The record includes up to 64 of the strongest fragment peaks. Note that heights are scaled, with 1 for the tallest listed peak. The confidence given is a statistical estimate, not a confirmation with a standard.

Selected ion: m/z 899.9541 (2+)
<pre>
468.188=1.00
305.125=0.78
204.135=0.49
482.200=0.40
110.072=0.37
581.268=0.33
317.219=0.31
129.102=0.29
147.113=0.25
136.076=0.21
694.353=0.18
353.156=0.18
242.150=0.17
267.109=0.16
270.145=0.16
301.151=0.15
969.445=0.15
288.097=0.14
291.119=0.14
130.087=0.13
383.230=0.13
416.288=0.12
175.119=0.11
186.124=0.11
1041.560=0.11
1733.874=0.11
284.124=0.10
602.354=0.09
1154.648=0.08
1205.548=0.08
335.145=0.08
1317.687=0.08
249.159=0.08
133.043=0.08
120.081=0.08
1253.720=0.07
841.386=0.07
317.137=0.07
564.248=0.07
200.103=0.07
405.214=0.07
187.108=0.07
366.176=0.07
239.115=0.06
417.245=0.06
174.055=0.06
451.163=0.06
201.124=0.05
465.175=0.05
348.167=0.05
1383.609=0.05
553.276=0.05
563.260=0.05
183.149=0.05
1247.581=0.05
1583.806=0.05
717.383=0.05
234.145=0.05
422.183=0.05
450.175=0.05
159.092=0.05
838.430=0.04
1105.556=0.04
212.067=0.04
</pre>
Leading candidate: NTHEVIM[Oxidation]QLDADVIGK (confidence 99%)
Share of listed intensity explained: 52%
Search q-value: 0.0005
Source protein: SFRICE_018641 (LOC118278695, A0A2H1X2L2)
Position in protein: 97-112
Protein's organism: Spodoptera frugiperda
Fragment assignments:
110.07 imm H
129.10 y1-H2O
130.09 y1-NH3
147.11 y1
186.12 y2-H2O
187.11 y2-NH3
204.14 y2
239.12 internal TH
242.15 internal QL
267.11 internal HE
317.22 y3
335.15 b3-H2O
348.17 internal HEV-H2O
353.16 b3
366.18 internal HEV
416.29 y4
465.18 b4-NH3
482.20 b4
553.28 y10^2
563.26 b5-H2O
564.25 b5-NH3
581.27 b5
602.35 y6
694.35 b6
717.38 y7
841.39 b7
969.45 b8
1041.56 y10-CH4SO
1105.56 y10
1154.65 y11-CH4SO
1583.81 y14

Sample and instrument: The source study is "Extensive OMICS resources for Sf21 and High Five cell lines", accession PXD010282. Organisms in this study: Spodoptera frugiperda and Trichoplusia ni. Experimental condition: strain: Sf21; material: cells; extract: tryptic peptides, high pH reversed-phase prefractionated; method: MaxQuant Andromeda peak list, HCD FTMS. The digesting enzyme was trypsin. Note that fragments of known charge are reported as if singly charged.